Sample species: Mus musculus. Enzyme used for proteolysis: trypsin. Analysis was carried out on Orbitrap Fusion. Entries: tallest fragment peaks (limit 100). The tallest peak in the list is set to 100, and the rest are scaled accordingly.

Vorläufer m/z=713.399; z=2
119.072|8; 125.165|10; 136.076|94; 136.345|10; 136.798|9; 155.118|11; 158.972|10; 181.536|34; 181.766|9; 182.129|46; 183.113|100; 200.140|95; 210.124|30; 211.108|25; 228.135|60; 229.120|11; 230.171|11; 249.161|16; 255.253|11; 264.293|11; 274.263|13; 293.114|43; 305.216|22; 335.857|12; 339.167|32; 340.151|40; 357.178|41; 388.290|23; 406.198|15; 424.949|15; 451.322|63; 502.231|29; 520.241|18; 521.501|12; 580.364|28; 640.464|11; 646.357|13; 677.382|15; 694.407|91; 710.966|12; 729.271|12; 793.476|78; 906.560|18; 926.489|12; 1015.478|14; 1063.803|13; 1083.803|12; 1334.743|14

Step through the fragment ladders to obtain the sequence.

For the precursor at m/z 713.399 in charge state 2+, the neutral mass is 1424.783 Da.

The y series goes from the C-terminus, and its starting value is water plus a proton (19.018):
y1 451.322: +432.304 = K(+304.21)
y2 580.364: +129.042 = E
y3 694.407: +114.043 = N
y4 793.476: +99.069 = V
y5 906.560: +113.084 = L/I
From the last y ion to the intact peptide (MH+): 519.23 = an unread stretch

The b ions, taken from the N-terminus, build up from a proton (1.007):
b2 228.135: +227.128 = possibly A + R, or L/I + N, or Q + V
b3 357.178: +129.043 = E
b4 520.241: +163.063 = Y

What the steps support is (227.128 Da)EYLVNEK[TMTpro]; they leave the rest open. Any L could be I.

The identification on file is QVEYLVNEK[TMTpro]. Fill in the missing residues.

- QV: calculated 227.127, observed 227.128
The peptide's calculated mass is 1424.784 Da.

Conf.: very high, 99%
Fragment assignments: 136.08 = Imm-Y; 200.14 = a2; 210.12 = b2-18; 211.11 = b2-17; 228.14 = b2; 229.12 = VE internal; 293.11 = EY internal; 305.22 = cleaved tag; 339.17 = b3-18; 340.15 = b3-17; 357.18 = b3; 406.20 = EYL internal; 451.32 = y1; 502.23 = b4-18; 520.24 = b4; 580.36 = y2; 677.38 = y3-17; 694.41 = y3; 793.48 = y4; 906.56 = y5